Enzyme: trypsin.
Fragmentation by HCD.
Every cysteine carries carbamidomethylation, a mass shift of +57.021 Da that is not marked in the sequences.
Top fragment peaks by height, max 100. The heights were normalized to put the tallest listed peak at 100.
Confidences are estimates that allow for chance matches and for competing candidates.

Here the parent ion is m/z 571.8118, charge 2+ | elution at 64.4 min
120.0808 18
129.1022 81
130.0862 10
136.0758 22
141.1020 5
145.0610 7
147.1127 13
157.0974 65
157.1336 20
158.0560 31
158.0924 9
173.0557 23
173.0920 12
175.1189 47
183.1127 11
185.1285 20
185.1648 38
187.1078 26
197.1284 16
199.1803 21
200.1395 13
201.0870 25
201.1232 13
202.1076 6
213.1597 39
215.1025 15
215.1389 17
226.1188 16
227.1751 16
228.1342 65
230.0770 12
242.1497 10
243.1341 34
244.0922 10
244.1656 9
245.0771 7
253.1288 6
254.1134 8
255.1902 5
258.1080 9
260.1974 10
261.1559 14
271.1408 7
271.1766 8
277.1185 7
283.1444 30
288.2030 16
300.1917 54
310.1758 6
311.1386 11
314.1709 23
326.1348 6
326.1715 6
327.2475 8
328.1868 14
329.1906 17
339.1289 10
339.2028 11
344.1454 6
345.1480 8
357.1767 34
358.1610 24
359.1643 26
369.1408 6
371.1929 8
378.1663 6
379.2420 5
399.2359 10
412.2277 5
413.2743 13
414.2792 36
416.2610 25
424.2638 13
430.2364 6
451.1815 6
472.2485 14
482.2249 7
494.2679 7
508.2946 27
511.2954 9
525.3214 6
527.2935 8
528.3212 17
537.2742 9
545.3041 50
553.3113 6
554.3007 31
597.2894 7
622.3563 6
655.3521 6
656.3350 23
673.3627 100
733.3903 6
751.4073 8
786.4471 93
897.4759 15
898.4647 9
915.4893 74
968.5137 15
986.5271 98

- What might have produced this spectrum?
  1. [Carbamyl]-LAELQEQLR, 0.99

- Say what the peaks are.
  a1 (129.10); b1 (157.10); y1-NH3 (158.09); internal-AE-CO (173.09); y1 (175.12); a2 (200.14); internal-AE (201.09); internal-EL-CO (215.14); b2 (228.13); internal-LQ (242.15); internal-EL (243.13); internal-QE (258.11); y2-NH3 (271.18); y2 (288.20); internal-AEL (314.17); b3 (357.18); internal-ELQ (371.19); y3-NH3 (399.24); y3 (416.26); y4-H2O (527.29); y4 (545.30); y5-H2O (655.35); y5-NH3 (656.34); y5 (673.36); y6 (786.45); y7-H2O (897.48); y7-NH3 (898.46); y7 (915.49); b8 (968.51); y8 (986.53)

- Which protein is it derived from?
  Bromodomain-containing protein 2 (BRD2, P25440), residues 520 to 528.

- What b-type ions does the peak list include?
  b1, b2, b3 and b8.

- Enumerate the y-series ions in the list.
  y1, y2, y3, y4, y5, y6, y7 and y8.